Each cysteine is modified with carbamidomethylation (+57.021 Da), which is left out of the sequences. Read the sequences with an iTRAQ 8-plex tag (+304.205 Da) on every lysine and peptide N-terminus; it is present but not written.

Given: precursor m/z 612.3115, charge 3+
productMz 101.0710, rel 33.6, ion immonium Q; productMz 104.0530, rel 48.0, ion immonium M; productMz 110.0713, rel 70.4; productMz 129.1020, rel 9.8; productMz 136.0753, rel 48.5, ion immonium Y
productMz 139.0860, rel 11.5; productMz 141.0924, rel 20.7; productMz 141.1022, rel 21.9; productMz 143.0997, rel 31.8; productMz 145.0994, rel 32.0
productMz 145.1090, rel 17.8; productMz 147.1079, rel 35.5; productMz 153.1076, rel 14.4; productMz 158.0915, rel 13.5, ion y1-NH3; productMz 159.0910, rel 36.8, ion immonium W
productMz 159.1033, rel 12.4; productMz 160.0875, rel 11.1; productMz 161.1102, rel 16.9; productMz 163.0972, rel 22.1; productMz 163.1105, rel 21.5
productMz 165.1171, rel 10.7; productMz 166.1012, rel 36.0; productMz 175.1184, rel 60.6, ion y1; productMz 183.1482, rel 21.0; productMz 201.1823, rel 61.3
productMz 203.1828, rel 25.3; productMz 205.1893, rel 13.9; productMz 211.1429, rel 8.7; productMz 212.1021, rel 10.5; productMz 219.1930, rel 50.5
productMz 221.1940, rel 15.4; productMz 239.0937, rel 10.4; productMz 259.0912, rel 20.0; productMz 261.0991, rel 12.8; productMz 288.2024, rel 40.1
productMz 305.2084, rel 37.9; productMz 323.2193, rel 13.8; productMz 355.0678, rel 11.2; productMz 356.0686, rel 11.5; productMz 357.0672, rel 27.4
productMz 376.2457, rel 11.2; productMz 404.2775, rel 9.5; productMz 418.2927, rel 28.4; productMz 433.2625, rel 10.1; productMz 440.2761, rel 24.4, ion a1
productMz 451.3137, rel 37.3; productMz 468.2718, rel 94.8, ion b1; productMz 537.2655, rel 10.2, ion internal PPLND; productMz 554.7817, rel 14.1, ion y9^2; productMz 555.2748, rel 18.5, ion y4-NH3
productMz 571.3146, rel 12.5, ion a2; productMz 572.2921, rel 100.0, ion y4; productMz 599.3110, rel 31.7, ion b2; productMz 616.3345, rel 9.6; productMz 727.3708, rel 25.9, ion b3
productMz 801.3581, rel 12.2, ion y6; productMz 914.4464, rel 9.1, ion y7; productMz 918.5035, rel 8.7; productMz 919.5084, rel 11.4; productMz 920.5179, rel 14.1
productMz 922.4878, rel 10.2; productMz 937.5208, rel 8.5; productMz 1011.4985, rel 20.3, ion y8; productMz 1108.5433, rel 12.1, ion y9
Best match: YMQPPLNDPNWR - 99%
PTMs: only the fixed ones
Elemental formula: C76[13C]7H123N22[15N]O22S
Matched intensity: 40%
Bonds covered: 8 of 11
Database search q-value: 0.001
Neutral mass: 1833.913 Da

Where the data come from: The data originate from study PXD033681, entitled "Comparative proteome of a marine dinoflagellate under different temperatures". organism=Prorocentrum donghaiense. Conditions of this sample: material: cells; medium: K medium in filtered seawater (30 psu); itraq mix: 19, 22, 25 and 28 °C, two biological replicates each. The digestion used trypsin. Acquisition details: instrument Q Exactive, fragmentation HCD.